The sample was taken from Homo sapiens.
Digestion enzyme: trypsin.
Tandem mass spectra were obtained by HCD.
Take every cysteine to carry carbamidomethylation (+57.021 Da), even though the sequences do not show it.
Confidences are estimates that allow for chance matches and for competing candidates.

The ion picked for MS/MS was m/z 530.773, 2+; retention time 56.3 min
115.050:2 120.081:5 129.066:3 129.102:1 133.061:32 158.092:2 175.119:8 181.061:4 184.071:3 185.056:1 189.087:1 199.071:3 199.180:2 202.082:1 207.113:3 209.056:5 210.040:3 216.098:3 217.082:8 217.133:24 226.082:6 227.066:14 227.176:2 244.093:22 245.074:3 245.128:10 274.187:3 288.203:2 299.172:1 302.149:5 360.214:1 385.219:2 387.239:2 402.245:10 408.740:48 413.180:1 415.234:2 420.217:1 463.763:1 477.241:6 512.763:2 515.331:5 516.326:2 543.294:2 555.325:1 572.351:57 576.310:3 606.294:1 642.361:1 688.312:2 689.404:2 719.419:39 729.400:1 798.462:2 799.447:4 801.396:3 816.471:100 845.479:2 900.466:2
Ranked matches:
  DQPFGIQVR at M+1: 85%
  DQ(+0.98)PFGIQVR: 5%
Monoisotopic mass: 1058.5509 Da; Backbone bonds with an ion: 7 of 8; Precursor neutral mass: 1059.531 Da (M+1 peak)
Peak identities for the leading candidate:
120.081,Imm-F
158.092,y1-NH3
175.119,y1
216.098,a2
217.133,PF-CO internal
226.082,b2-H2O
227.066,b2-NH3
244.093,b2
245.128,PF internal
274.187,y2
299.172,GIQ internal
302.149,PFG internal
360.214,y6++
385.219,y3-NH3
402.245,y3
408.740,y7++
415.234,PFGI internal
515.331,y4
543.294,PFGIQ internal
555.325,y5-NH3
572.351,y5
642.361,PFGIQV internal
719.419,y6
799.447,y7-NH3
816.471,y7